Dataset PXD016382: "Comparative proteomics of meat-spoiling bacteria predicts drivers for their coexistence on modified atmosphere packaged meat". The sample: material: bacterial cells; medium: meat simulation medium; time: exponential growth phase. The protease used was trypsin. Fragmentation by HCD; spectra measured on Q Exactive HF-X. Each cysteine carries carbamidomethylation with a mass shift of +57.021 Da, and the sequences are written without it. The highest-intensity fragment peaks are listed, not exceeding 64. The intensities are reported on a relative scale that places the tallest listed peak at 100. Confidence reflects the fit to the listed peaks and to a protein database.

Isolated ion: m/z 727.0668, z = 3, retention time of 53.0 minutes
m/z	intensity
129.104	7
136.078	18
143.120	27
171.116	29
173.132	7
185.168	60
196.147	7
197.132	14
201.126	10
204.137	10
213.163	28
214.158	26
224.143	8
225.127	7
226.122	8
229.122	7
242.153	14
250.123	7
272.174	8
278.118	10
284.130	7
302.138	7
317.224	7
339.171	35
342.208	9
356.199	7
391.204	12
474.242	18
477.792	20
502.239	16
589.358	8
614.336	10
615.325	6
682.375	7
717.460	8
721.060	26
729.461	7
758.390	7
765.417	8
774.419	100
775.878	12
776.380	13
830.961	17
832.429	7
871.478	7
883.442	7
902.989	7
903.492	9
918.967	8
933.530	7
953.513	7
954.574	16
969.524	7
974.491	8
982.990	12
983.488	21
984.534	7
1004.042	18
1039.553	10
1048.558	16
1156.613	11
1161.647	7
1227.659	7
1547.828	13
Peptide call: QLNYLPSTTIDTDKGFLPR (0.90)
Calculated monoisotopic mass: 2178.1321 Da | Precursor error: +21.3 ppm | Matched intensity: 44% | Backbone bonds with an ion: 10 of 18 | Residues whose order the peaks leave open: Q1-L2, P6-S7, T12-K14, G15-L17, P18-R19
Peak labels:
129.104	7	n/a
136.078	18	immonium Y
143.120	27	n/a
171.116	29	n/a
173.132	7	n/a
185.168	60	n/a
196.147	7	n/a
197.132	14	n/a
201.126	10	n/a
204.137	10	n/a
213.163	28	n/a
214.158	26	a2
224.143	8	b2-18
225.127	7	b2-17
226.122	8	n/a
229.122	7	n/a
242.153	14	b2
250.123	7	n/a
272.174	8	y2
278.118	10	n/a
284.130	7	n/a
302.138	7	n/a
317.224	7	n/a
339.171	35	b3-17
342.208	9	n/a
356.199	7	b3
391.204	12	internal LNY
474.242	18	n/a
477.792	20	n/a
502.239	16	b4-17
589.358	8	y5
614.336	10	b5-18
615.325	6	b5-17
682.375	7	y12^2
717.460	8	n/a
721.060	26	precursor-18^3
729.461	7	n/a
758.390	7	n/a
765.417	8	y14-18^2
774.419	100	y14^2
775.878	12	n/a
776.380	13	n/a
830.961	17	y15^2
832.429	7	n/a
871.478	7	n/a
883.442	7	n/a
902.989	7	n/a
903.492	9	y16-18^2
918.967	8	n/a
933.530	7	y8
953.513	7	n/a
954.574	16	n/a
969.524	7	y17^2
974.491	8	n/a
982.990	12	n/a
983.488	21	n/a
984.534	7	n/a
1004.042	18	n/a
1039.553	10	n/a
1048.558	16	y9
1156.613	11	n/a
1161.647	7	y10
1227.659	7	n/a
1547.828	13	y14